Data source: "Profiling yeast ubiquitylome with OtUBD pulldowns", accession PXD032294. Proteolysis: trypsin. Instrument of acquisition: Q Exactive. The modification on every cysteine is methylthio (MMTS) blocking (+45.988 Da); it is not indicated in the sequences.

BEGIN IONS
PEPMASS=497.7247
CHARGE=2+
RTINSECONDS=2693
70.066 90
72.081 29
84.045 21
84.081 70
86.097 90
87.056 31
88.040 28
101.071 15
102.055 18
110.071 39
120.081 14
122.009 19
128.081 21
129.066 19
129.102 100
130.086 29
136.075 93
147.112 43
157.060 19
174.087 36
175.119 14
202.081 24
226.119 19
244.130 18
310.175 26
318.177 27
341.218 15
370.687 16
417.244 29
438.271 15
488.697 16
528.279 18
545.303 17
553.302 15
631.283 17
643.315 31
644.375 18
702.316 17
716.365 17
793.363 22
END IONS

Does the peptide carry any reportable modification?
No reportable modification.

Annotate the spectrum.
147.112 [y1 +K], 318.177 [y3 +GN], 417.244 [y4 +V], 545.303 [y5 +Q], 644.375 [y6 +V], 793.363 [y7 +C], 202.081 [b2 +NS], 129.102 [y1-H2O], 130.086 [y1-NH3], 244.130 [y2-NH3], 528.279 [y5-NH3], 87.056 [a1], 174.087 [a2], 72.081 [immonium V], 84.045 [immonium Q-NH3], 84.081 [immonium K-NH3], 101.071 [immonium Q]

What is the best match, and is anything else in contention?
NSCVQVGNK, probability 0.99

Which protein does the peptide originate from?
Pre-rRNA-processing protein IPI3 (IPI3, P53877), residues 35 to 43.

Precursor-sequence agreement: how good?
m/z (calc) = 497.7259; error = -2.3 ppm.

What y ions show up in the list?
y1, y3, y4, y5, y6 and y7.